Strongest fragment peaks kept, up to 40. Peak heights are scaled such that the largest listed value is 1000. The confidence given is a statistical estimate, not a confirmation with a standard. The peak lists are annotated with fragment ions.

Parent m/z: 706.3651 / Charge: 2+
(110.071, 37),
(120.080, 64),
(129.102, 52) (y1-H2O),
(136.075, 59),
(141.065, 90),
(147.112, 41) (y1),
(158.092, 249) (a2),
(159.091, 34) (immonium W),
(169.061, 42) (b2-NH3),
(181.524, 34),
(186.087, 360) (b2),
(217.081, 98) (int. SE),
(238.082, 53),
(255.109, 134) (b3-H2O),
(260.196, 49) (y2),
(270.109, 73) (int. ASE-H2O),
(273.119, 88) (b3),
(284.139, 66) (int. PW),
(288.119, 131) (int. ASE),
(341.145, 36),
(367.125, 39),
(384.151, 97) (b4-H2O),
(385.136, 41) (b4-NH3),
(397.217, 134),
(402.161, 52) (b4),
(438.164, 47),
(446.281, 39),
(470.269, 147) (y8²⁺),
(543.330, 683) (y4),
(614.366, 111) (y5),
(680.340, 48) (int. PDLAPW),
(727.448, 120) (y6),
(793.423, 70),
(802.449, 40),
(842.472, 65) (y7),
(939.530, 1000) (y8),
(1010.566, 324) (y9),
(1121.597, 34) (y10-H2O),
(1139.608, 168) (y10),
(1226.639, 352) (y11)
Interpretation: NASEAPDLAPWLK, probability 99%
Modifications: none; Formula: C64H98N16O20; Bond coverage: 10 of 12; Taxon: Toxoplasma gondii; Measured neutral mass: 1410.716 Da; Order not fixed by the main ion series: N1-A2, P10-W11

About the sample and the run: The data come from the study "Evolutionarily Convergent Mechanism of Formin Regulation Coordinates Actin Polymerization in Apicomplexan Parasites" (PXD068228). The sample under study is from Toxoplasma gondii ME49. The sample: strain: ME49; extract: in-gel tryptic digest. The enzyme used for digestion was trypsin. The instrument used was Orbitrap Eclipse.